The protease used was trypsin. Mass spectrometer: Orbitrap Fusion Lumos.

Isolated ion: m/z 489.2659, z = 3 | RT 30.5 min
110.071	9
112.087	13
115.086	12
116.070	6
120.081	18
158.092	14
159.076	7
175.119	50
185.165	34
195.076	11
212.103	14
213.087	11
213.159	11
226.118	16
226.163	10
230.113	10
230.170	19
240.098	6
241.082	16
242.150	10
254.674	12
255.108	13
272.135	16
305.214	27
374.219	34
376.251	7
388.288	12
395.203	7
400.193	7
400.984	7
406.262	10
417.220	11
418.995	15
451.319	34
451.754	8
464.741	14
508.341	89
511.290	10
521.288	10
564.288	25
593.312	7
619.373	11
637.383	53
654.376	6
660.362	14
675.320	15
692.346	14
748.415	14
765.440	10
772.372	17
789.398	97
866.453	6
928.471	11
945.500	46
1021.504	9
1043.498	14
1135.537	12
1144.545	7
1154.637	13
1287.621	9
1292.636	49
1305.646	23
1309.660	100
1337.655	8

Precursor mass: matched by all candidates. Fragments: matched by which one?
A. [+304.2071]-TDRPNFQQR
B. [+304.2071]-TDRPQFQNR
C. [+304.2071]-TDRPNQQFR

Select B ([+304.2071]-TDRPQFQNR). b and y ions matched in the spectrum: 7 for A, 10 for B and 7 for C.

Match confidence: 0.99
Fragment annotation:
m/z 112.087: R-NH3 immonium
m/z 120.081: F immonium
m/z 158.092: y1-NH3
m/z 175.119: y1
m/z 272.135: y2-NH3
m/z 305.214: cleaved tag
m/z 395.203: y6^2
m/z 400.193: y3-NH3
m/z 406.262: b1
m/z 417.220: y3
m/z 451.754: b5^2
m/z 464.741: y7-NH3^2
m/z 521.288: b2
m/z 564.288: y4
m/z 660.362: b3-NH3
m/z 675.320: y5-NH3
m/z 692.346: y5
m/z 772.372: y6-NH3
m/z 789.398: y6
m/z 928.471: y7-NH3
m/z 945.500: y7
m/z 1043.498: y8-NH3